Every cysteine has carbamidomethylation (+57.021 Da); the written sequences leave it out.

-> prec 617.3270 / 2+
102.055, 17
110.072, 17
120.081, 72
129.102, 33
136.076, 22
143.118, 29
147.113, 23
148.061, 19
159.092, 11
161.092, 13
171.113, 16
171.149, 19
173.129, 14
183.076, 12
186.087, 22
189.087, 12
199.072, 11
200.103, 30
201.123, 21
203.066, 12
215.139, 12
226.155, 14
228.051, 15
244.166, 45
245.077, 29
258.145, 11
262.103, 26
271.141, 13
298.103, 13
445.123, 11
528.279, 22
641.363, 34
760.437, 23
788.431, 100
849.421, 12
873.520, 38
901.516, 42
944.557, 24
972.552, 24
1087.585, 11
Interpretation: LREEIFIANE - 99%
Theoretical neutral mass: 1232.6401 Da
Share of listed intensity explained: 50%
Protein: Large ribosomal subunit protein uL2B (RPL2B, P0CX46)
Order taken from the database: L1-E4
Fragment ions:
m/z 102.055: immonium E
m/z 120.081: immonium F
m/z 148.061: y1
m/z 245.077: y2-NH3
m/z 262.103: y2
m/z 528.279: b4
m/z 641.363: b5
m/z 760.437: a6
m/z 788.431: b6
m/z 873.520: a7
m/z 901.516: b7
m/z 944.557: a8
m/z 972.552: b8

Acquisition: Taxonomy: Saccharomyces cerevisiae. Recorded for this sample: material: affinity-purified protein complexes from cell lysate; medium: YPD rich medium; time: grown to OD600 1.0; extract: anti-FLAG or IgG bead affinity purification, on-bead trypsin digest. Peptides were produced with trypsin as the protease. The peptide ions were fragmented by HCD; the mass spectrometer was Q Exactive HF.